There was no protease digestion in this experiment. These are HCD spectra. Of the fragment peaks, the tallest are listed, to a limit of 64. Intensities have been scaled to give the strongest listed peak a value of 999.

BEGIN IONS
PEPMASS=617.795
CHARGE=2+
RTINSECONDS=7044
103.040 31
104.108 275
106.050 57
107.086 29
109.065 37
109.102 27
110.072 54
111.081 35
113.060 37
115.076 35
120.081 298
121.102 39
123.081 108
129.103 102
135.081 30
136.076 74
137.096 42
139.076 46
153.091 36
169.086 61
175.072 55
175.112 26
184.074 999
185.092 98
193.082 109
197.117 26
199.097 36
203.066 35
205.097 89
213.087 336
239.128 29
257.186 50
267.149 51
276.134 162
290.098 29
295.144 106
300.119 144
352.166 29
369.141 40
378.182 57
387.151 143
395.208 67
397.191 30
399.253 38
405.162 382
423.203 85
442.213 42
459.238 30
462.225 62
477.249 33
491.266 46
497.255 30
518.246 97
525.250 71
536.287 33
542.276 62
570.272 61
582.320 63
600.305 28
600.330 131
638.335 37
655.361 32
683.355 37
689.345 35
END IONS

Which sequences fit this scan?
FGAFFFLPDSS (high)

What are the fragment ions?
106.050 = y1, 120.081 = imm. F, 175.072 = y2-18, 193.082 = y2, 205.097 = b2, 276.134 = b3, 290.098 = y3-18, 300.119 = internal PDS, 387.151 = y4-18, 395.208 = a4, 405.162 = y4, 423.203 = b4, 442.213 = internal FFF, 518.246 = y5, 542.276 = a5, 570.272 = b5

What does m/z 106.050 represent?
The ion observed at m/z 106.050 is y1. It represents the last residue (S), charge 1+.

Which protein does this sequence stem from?
Mannosyl-oligosaccharide 1,2-alpha-mannosidase IB (Man1a2, P39098), residues 51 to 61.

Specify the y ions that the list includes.
y1, y2, y4 and y5.

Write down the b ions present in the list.
b2, b3, b4 and b5.